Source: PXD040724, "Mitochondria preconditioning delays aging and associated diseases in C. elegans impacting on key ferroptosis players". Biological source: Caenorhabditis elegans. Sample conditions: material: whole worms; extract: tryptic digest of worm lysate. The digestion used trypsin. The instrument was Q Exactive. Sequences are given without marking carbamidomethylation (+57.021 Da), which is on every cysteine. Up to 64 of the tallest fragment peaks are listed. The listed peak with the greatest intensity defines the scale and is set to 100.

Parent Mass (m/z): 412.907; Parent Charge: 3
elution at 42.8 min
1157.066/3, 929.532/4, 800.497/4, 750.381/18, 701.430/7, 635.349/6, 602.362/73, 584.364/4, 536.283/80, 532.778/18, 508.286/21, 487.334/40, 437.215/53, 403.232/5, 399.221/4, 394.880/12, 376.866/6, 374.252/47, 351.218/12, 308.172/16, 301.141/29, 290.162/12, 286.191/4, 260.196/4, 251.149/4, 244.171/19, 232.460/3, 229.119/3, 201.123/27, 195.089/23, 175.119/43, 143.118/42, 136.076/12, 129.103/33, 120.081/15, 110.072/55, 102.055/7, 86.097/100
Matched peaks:
imm L/I 86.097
imm E 102.055
imm H 110.072
y1 175.119
b2 195.089
internal EV-CO 201.123
internal EV 229.119
y4++ 244.171
y2-NH3 286.191
b3-H2O 290.162
b3 308.172
y6++ 351.218
y3 374.252
internal GIEV 399.221
b4 437.215
y4 487.334
a5 508.286
b5 536.283
y5 602.362
b6 635.349
y6 701.430
b7 750.381
y7 800.497
y8 929.532
Sequence: HGIEVVDIAKR
Confidence: 0.99
PTMs: none; Monoisotopic mass: 1235.6986 Da; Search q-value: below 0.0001; Protein's organism: Caenorhabditis elegans; Precursor neutral mass: 1235.699 Da